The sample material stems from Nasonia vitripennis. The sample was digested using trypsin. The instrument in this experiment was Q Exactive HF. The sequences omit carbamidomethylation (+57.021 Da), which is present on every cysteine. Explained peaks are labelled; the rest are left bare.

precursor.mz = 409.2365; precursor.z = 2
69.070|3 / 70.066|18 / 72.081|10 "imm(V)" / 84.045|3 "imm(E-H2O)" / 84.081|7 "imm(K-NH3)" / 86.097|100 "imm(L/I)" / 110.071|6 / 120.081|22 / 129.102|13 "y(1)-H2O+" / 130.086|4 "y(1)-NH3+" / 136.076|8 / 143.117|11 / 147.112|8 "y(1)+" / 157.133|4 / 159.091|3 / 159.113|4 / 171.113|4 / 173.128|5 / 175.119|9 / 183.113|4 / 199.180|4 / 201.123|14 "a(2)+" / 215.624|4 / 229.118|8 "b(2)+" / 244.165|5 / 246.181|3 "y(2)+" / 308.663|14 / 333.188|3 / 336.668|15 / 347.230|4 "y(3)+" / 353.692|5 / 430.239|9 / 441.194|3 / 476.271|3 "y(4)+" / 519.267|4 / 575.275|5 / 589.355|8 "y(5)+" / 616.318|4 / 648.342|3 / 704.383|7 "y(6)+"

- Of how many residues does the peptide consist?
  7 amino acid residues.

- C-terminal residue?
  Lysine [K].

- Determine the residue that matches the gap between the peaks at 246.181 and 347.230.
  Peak-to-peak difference 101.049; matches threonine (T), residue mass 101.048.

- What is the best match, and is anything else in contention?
  IDIETVK
Probability correct: 99%

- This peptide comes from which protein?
  Carbohydrate kinase PfkB domain-containing protein (A0A7M7QBG8), residues 570 to 576 (shared; other genes: 2).

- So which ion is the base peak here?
  Ion imm(L/I) is the peak at m/z 86.097: the immonium ion of leucine or isoleucine.

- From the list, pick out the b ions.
  b2.